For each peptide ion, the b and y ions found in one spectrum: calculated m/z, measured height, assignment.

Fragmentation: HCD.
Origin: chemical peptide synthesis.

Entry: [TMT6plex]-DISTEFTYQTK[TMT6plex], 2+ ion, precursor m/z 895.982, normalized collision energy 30
345.1971 100% (b1)
376.2757 57% (y1)
458.2812 35% (b2)
477.3234 51% (y2)
545.3132 31% (b3)
605.3820 35% (y3)
646.3609 23% (b4)
768.4453 30% (y4)
775.4035 60% (b5)
869.4930 35% (y5)
922.4719 32% (b6)
1016.5614 39% (y6)
1023.5196 23% (b7)
1145.6040 15% (y7)
1186.5829 19% (b8)
1246.6517 18% (y8)
1314.6415 13% (b9)
1333.6837 27% (y9)
1415.6892 8% (b10)
1446.7678 14% (y10)

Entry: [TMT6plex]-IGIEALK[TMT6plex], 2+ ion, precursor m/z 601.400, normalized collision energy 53
343.2543 56% (b1)
376.2757 77% (y1)
400.2757 100% (b2)
489.3598 16% (y2)
513.3598 29% (b3)
560.3969 13% (y3)
642.4024 47% (b4)
689.4395 6% (y4)
713.4395 9% (b5)

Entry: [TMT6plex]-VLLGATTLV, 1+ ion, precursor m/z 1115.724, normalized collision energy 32
231.1703 2% (y2)
329.2386 67% (b1)
442.3227 100% (b2)
555.4067 83% (b3)
612.4282 63% (b4)
674.4083 2% (y7)
683.4653 68% (b5)
784.5130 51% (b6)
787.4924 2% (y8)
885.5607 38% (b7)
998.6448 23% (b8)

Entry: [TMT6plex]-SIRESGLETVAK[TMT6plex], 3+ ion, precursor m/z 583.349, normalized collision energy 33
293.6974 7% (b3^2)
358.2186 8% (b4^2)
376.2757 27% (y1)
401.7346 5% (b5^2)
430.2454 7% (b6^2)
447.3128 100% (y2)
486.7874 11% (b7^2)
546.3813 30% (y3)
551.3087 68% (b8^2)
601.8326 43% (b9^2)
647.4290 48% (y4)
651.3668 32% (b10^2)
686.8853 20% (b11^2)
716.4221 5% (y11^2)
776.4716 11% (y5)
1033.6091 3% (y8)
1101.6101 5% (b8)
1301.7262 3% (b10)

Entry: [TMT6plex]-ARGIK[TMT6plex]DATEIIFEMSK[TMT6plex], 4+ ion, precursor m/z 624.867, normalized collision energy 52
232.1575 2% (y2^2)
301.2073 9% (b1)
367.2378 79% (b6^3)
376.2757 81% (y1)
390.9168 6% (b7^3)
424.5994 6% (b8^3)
457.3084 8% (b2)
463.3078 100% (y2)
467.6136 32% (b9^3)
492.8396 9% (b5^2)
505.3083 2% (b10^3)
550.3530 100% (b6^2)
585.8716 17% (b7^2)
594.3483 51% (y3)
636.3954 31% (b8^2)
700.9167 94% (b9^2)
723.3909 23% (y4)
757.4587 6% (b10^2)
870.4592 12% (y5)
983.5433 3% (y6)
1099.6989 7% (b6)
1400.8262 3% (b9)

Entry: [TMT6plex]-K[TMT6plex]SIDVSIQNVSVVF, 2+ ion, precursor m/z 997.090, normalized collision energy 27
265.1547 6% (y2)
587.4281 2% (b1)
601.3815 8% (b7^2)
665.4108 30% (b8^2)
722.4322 79% (b9^2)
771.9664 100% (b10^2)
787.5442 2% (b3)
815.4824 75% (b11^2)
865.0167 35% (b12^2)
902.5712 7% (b4)
914.5508 43% (b13^2)
1001.6395 5% (b5)
1088.6716 4% (b6)
1201.7556 6% (b7)
1329.8142 4% (b8)
1443.8572 2% (b9)
1542.9255 2% (b10)

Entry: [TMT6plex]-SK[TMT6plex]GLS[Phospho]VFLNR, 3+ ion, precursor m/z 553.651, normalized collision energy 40
175.1190 100% (y1)
289.1619 14% (y2)
317.2022 13% (b1)
337.7337 14% (b2^2)
366.2444 26% (b3^2)
402.2459 12% (y3)
422.7865 31% (b4^2)
549.3143 26% (y4)
629.3541 9% (b7^2)
648.3828 30% (y5)
674.4601 28% (b2)

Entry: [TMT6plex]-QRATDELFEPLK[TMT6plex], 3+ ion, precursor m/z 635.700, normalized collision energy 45
120.0811 55% (imm. F)
257.6686 7% (b2^2)
293.7099 4% (y3^2)
343.7110 3% (b4^2)
358.2288 7% (b1)
376.2757 69% (y1)
401.2245 100% (b5^2)
465.7458 53% (b6^2)
489.3598 37% (y2)
514.3299 5% (b2)
522.2878 14% (b7^2)
586.4125 49% (y3)
595.8220 4% (b8^2)
660.3433 2% (b9^2)
686.4147 3% (b4)
715.4551 5% (y4)
801.4417 43% (b5)
862.5236 3% (y5)
930.4843 26% (b6)
1043.5682 8% (b7)
1190.6367 3% (b8)
1319.6793 2% (b9)

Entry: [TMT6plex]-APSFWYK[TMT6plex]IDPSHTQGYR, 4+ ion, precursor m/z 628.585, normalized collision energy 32
175.1190 6% (y1)
301.2073 16% (b1)
381.1881 19% (y6^2)
395.2037 7% (y3)
424.7041 7% (y7^2)
473.2305 55% (y8^2)
485.2921 10% (b3)
523.2623 15% (y4)
530.7440 3% (y9^2)
565.3002 1% (y12^3)
630.0101 2% (b12^3)
632.3605 30% (b4)
663.6927 4% (b13^3)
669.8842 26% (b7^2)
706.3788 2% (b14^3)
726.4262 9% (b8^2)
737.7110 3% (y16^3)
761.3689 11% (y6)
765.9149 5% (y11^2)
779.7405 1% (b16^3)
783.9397 100% (b9^2)
818.4398 9% (b5)
847.4466 4% (y12^2)
848.4009 8% (y7)
875.9821 11% (b11^2)
940.4863 2% (y13^2)
945.4537 19% (y8)
981.5032 2% (b6)
1060.4806 3% (y9)
1173.5647 1% (y10)

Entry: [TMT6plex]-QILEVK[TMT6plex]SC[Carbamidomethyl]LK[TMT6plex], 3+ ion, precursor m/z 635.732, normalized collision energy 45
358.2288 100% (b1)
376.2757 39% (y1)
471.3128 49% (b2)
489.3598 14% (y2)
547.3438 6% (y5^2)
584.3969 29% (b3)
596.8781 7% (y6^2)
628.9026 3% (b7^2)
649.3904 19% (y3)
661.3994 5% (y7^2)
708.9179 5% (b8^2)
713.4395 60% (b4)
717.9413 7% (y8^2)
736.4225 41% (y4)
765.4599 1% (b9^2)
774.4834 9% (y9^2)
812.5079 22% (b5)
1093.6804 6% (y5)
1192.7488 4% (y6)
1321.7914 3% (y7)
1434.8755 2% (y8)

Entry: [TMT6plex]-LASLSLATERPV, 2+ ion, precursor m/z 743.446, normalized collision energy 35
215.1390 44% (y2)
343.2543 55% (b1)
371.2401 24% (y3)
414.2914 31% (b2)
500.2827 4% (y4)
501.3234 23% (b3)
601.3304 6% (y5)
614.4075 17% (b4)
636.3797 100% (b10^2)
672.3675 11% (y6)
684.9061 5% (b11^2)
701.4395 26% (b5)
785.4516 7% (y7)
814.5236 16% (b6)
872.4836 16% (y8)
885.5607 19% (b7)
985.5677 8% (y9)
986.6083 10% (b8)
1072.5997 19% (y10)
1115.6510 8% (b9)
1143.6368 37% (y11)